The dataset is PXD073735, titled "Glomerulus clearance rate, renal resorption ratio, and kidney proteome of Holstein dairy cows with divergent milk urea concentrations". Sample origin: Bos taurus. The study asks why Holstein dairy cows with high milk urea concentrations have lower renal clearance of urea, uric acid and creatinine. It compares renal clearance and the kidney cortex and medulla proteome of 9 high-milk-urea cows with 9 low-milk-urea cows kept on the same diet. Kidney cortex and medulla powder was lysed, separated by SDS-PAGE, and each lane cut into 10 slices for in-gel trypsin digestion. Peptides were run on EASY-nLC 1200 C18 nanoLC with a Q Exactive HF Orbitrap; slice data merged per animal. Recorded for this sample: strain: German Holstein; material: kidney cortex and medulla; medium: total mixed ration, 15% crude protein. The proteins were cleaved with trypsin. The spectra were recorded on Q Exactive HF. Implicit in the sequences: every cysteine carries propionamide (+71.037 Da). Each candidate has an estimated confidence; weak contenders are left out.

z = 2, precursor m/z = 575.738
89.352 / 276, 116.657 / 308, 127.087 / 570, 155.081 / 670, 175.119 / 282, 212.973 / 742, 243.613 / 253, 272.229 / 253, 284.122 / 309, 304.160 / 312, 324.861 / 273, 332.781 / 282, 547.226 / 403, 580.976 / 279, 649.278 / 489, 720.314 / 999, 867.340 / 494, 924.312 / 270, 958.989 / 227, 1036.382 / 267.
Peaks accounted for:
175.119,y1 +R
304.160,y2 +E
649.278,y5 +SEE
720.314,y6 +A
547.226,y9 2+ +PEM(ox)
155.081,b2 +GP
284.122,b3 +E
127.087,a2
Suggested sequence: GPEM(ox)ASEEER, very high
Molecular formula: C44H71N13O21S
Calculated mass: 1149.4608 Da
Share of listed intensity explained: 51%
Bonds covered: 7 of 9
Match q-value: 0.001
Taxon: Bos taurus
Measured neutral mass: 1149.461 Da
Specificity: one end was not made by the enzyme